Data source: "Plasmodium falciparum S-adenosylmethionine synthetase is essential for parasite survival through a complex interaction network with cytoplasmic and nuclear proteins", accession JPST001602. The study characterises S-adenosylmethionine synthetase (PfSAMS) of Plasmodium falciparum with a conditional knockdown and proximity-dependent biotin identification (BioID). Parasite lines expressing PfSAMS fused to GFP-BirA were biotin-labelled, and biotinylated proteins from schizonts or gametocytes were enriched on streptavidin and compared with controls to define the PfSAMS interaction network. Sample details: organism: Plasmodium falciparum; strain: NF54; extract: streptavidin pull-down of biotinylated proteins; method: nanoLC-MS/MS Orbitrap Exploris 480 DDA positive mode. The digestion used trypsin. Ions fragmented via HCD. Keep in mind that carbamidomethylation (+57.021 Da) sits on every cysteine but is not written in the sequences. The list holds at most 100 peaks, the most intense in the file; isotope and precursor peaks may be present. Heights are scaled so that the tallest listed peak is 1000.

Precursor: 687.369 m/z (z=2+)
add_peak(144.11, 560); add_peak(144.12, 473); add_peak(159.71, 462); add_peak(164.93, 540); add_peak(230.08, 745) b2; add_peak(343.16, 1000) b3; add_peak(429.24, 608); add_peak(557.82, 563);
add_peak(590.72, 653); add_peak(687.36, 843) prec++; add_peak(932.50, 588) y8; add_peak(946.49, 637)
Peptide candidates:
#1 NDIVVKDEVTNK | 0.90
Mods: none
Matched intensity: 41%